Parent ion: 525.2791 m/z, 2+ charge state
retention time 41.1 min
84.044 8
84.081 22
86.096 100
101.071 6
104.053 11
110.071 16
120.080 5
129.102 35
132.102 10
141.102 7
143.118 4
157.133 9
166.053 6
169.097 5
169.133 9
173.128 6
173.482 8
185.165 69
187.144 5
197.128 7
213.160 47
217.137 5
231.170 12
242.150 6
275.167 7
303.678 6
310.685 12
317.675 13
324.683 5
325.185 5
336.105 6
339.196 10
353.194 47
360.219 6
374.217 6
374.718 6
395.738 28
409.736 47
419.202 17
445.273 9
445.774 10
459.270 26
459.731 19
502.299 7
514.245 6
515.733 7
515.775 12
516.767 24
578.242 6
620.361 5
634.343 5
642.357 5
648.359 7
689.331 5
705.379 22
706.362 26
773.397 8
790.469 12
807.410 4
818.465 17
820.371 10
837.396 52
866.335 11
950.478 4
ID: VLMGM(ox)KNQL
Posterior probability: 98%
Mods: oxidation on M5 | Calculated mass: 1048.5409 Da | Precursor mass error: +2.6 ppm | Share of listed intensity explained: 48% | Bonds covered: 5 of 8 | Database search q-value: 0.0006 | From protein: Charged multivesicular body protein 3 (CHMP3, Q9Y3E7) | Organism: Homo sapiens | Observed mass: 1048.544 Da | Order taken from the database: G4-M5, K6-Q8
Peak annotations:
Q-NH3 immonium	84.044
K-NH3 immonium	84.081
L/I immonium	86.096
Q immonium	101.071
M immonium	104.053
y1	132.102
a2	185.165
b2	213.160
y2-H2O	242.150
int(MGM(ox))	336.105
y7++	419.202
b8++	459.731
y4	502.299
precursor-NH3++	516.767
y6-CH4SO	642.357
y6-NH3	689.331
y6	706.362
y7-CH4SO	773.397
y7-NH3	820.371
y7	837.396
y8	950.478

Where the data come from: Source species: Homo sapiens. Conditions of this sample: run type: fraction series; strain: SK-N-MC expressing HLA-A*02:01; material: cells; health: Ewing sarcoma; treatment: interferon gamma; dose: 100 IU/mL; time: 24 h; extract: HLA class I peptides (bb7.2 immunoprecipitation); fraction: 9. There was no protease digestion in this experiment. Instrument used: Orbitrap Fusion. Fragmentation used: HCD.